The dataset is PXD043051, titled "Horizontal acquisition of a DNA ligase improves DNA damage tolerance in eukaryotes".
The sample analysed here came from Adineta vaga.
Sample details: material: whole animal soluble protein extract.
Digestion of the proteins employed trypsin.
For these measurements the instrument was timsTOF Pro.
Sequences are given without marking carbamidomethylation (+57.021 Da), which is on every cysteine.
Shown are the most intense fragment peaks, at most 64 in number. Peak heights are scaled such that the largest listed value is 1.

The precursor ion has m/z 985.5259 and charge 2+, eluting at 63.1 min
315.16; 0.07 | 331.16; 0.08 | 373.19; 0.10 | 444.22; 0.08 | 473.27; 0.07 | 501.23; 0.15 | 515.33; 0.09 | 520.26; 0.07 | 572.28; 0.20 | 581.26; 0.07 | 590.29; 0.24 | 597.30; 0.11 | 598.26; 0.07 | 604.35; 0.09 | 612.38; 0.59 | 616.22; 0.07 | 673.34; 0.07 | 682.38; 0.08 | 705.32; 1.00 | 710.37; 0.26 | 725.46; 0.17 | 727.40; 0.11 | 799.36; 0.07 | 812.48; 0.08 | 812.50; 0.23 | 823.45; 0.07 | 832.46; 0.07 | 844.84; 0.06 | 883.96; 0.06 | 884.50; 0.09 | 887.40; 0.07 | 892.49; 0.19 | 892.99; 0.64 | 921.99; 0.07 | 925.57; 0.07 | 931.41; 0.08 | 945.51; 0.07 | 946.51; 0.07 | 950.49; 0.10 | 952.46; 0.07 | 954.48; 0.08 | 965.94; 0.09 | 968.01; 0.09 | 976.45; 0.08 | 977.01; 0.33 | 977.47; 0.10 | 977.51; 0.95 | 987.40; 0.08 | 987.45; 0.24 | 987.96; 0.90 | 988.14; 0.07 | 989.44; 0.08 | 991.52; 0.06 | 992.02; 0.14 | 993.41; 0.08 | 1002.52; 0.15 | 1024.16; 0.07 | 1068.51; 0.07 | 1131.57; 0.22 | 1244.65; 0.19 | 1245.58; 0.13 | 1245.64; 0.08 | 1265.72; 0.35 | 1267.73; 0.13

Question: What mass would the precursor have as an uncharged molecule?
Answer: Computed: 1969.037 Da. Method: (m/z − 1.00728) × 2.

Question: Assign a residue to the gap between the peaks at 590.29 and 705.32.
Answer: That is a gap of 115.03, so it matches aspartate (D) (residue mass 115.03).

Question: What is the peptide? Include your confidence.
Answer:
* ADFKQDPENLSLPVLQR: near certain

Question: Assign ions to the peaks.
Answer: 515.33 [y(4)+]; 612.38 [y(5)+]; 725.46 [y(6)+]; 812.50 [y(7)+]; 925.57 [y(8)+]; 1265.72 [y(11)+]; 892.49 [y(15)++]; 590.29 [b(5)+]; 705.32 [b(6)+]; 931.41 [b(8)+]; 1245.58 [b(11)+]; 883.96 [y(15)-NH3++]; 444.22 [b(4)-H2O+]; 572.28 [b(5)-H2O+]; 977.01 [prec-NH3++]; 315.16 [int. NLS]
Apparently also in the isolation window: QKDELILEGNDIELVSR (2+, m/z 986.02): 501.23 [b(4)+]; 727.40 [b(6)+]; 1002.52 [y(9)+]; 1131.57 [y(10)+]; 1244.65 [y(11)+]